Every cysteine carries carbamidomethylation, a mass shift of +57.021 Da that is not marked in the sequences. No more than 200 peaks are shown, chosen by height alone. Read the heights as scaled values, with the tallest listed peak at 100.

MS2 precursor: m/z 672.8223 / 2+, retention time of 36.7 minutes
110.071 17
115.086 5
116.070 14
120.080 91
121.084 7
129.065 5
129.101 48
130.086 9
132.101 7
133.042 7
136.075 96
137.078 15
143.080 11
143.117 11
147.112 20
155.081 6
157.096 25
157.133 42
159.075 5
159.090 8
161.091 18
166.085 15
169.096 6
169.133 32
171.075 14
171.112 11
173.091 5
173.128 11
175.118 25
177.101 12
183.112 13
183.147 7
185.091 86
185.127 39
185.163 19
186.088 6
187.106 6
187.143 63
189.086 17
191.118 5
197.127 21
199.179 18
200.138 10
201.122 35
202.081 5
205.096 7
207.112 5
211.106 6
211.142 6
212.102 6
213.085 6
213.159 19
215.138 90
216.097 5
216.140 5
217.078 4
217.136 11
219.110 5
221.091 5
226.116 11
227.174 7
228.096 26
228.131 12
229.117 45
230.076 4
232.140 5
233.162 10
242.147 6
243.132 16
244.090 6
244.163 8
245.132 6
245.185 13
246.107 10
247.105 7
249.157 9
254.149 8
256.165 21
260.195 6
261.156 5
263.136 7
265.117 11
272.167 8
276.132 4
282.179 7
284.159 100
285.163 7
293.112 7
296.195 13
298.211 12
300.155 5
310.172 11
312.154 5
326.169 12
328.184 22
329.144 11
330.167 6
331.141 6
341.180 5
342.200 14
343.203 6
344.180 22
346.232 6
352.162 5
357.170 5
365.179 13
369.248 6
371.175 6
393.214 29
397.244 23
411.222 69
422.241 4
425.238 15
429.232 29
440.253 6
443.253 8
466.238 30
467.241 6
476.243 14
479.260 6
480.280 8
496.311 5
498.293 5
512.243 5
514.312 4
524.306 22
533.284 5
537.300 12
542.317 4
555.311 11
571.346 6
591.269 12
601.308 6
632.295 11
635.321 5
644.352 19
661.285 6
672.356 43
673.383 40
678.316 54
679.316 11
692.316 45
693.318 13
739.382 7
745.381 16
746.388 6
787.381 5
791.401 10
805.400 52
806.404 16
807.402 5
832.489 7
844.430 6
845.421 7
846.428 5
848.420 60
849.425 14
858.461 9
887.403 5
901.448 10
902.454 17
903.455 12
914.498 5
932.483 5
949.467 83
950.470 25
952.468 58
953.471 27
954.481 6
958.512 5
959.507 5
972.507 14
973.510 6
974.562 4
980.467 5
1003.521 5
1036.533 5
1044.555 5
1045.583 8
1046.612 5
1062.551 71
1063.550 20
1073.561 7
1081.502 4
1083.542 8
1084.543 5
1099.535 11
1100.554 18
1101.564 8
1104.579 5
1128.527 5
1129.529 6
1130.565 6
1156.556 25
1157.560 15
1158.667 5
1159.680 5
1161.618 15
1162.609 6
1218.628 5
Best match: STGFFLTDETAR
Est. probability: 99%
PTMs: none | Precursor mass error: -4.2 ppm | Intensity explained: 17% | Observed mass: 1343.630 Da
Fragment matches: immonium F at 120.080 | immonium F iso1 at 121.084 | a_2+ at 161.091 | b_2-H2O+ at 171.075 | y_1+ at 175.118 | b_2+ at 189.086 | b_3-H2O+ at 228.096 | b_3+ at 246.107 | y_4+ at 476.243 | y_5+ at 591.269 | b_6-H2O+ at 635.321 | y_6+ at 692.316 | y_6+ iso1 at 693.318 | y_7+ at 805.400 | y_7+ iso1 at 806.404 | y_7+ iso2 at 807.402 | y_8+ at 952.468 | y_8+ iso1 at 953.471 | y_8+ iso2 at 954.481 | y_9+ at 1099.535 | y_10+ at 1156.556 | y_10+ iso1 at 1157.560

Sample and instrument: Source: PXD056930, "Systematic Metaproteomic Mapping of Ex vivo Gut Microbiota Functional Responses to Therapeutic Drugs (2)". Sample details: organism: human gut metagenome; material: feces (ex vivo cultured gut microbiota). Digestion was done with trypsin. Instrument: Orbitrap Exploris 480 (fragmentation by HCD).